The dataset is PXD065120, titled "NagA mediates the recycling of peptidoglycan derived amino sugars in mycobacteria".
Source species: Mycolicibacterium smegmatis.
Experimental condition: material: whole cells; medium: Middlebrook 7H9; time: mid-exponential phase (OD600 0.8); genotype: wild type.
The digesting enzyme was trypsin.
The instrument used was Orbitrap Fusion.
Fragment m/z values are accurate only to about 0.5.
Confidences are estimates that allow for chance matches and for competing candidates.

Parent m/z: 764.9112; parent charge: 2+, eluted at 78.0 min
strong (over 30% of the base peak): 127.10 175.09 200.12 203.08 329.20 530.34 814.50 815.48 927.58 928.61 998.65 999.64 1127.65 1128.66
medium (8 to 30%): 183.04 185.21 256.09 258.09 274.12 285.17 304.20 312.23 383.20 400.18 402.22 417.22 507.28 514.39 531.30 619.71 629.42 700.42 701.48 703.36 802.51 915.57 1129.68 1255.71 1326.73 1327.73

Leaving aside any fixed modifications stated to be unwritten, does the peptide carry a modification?
No, none to report.

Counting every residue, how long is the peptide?
14 residues long.

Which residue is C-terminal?
Arginine [R].

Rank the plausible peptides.
AMAQEAINAVLIER
ID confidence: confident, 99%

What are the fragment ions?
| m/z | ion |
|---|---|
| 175.09 | y1 or a2 |
| 185.21 | b2-H2O |
| 203.08 | b2 |
| 256.09 | b3-H2O |
| 274.12 | b3 |
| 304.20 | y2 |
| 400.18 | y3-NH3 |
| 402.22 | b4 |
| 417.22 | y3 |
| 530.34 | y4 |
| 629.42 | y5 |
| 700.42 | y6 |
| 701.48 | y6 13C |
| 814.50 | y7 |
| 815.48 | y7 13C |
| 927.58 | y8 |
| 928.61 | y8 13C |
| 998.65 | y9 |
| 1127.65 | y10 |
| 1128.66 | y10 13C |
| 1255.71 | y11 |
| 1326.73 | y12 |

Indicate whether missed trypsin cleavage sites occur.
No missed sites.

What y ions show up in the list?
y2, y3, y4, y5, y6, y7, y8, y9, y10, y11 and y12.

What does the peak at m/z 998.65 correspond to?
Ion y9 is the peak at m/z 998.65: the last 9 residues (AINAVLIER), charge 1+.

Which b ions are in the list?
b2, b3 and b4.